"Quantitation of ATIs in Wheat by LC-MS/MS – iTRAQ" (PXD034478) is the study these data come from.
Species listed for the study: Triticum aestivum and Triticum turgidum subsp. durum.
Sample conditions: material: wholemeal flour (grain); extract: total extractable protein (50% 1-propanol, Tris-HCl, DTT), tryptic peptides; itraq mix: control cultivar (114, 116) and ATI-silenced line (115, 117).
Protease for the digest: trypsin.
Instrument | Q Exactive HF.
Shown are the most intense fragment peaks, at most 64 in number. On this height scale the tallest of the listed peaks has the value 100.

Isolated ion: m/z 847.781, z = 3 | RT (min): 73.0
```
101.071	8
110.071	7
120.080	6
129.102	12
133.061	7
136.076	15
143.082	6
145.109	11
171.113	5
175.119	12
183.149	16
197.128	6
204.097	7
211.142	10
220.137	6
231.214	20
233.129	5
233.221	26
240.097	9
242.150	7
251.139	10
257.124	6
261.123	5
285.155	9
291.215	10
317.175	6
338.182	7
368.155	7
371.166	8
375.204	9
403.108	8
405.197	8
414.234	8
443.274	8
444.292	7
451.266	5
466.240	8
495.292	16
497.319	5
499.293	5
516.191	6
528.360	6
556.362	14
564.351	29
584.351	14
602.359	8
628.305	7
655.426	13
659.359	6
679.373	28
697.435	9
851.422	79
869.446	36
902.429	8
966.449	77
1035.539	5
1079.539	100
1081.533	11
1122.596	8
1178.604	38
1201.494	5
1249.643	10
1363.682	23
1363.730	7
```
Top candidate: AAVSGLQNQPIVNAVIDGDDIIYR (prob. 0.99)
Modifications: none
Elemental formula: C111H181N31O37
Monoisotopic mass: 2540.3235 Da
Bond coverage: 15 of 23
Neutral mass: 2540.321 Da
Interpreted peaks:
```
101.071	8 imm(Q)
110.071	7 ?
120.080	6 ?
129.102	12 ?
133.061	7 ?
136.076	15 imm(Y)
143.082	6 b2
145.109	11 ?
171.113	5 internal AV
175.119	12 y1
183.149	16 internal PI-CO
197.128	6 ?
204.097	7 ?
211.142	10 internal PI
220.137	6 ?
231.214	20 ?
233.129	5 ?
233.221	26 ?
240.097	9 ?
242.150	7 b3
251.139	10 ?
257.124	6 ?
261.123	5 ?
285.155	9 internal VNA
291.215	10 ?
317.175	6 ?
338.182	7 y2
368.155	7 ?
371.166	8 internal QNQ
375.204	9 ?
403.108	8 internal DGDD
405.197	8 ?
414.234	8 ?
443.274	8 ?
444.292	7 ?
451.266	5 y3
466.240	8 ?
495.292	16 internal PIVNA
497.319	5 ?
499.293	5 b6
516.191	6 ?
528.360	6 ?
556.362	14 ?
564.351	29 y4
584.351	14 ?
602.359	8 ?
628.305	7 ?
655.426	13 ?
659.359	6 ?
679.373	28 y5
697.435	9 ?
851.422	79 y7
869.446	36 b9
902.429	8 ?
966.449	77 y8
1035.539	5 ?
1079.539	100 y9
1081.533	11 ?
1122.596	8 ?
1178.604	38 y10
1201.494	5 ?
1249.643	10 y11
1363.682	23 y12
1363.730	7 b14
```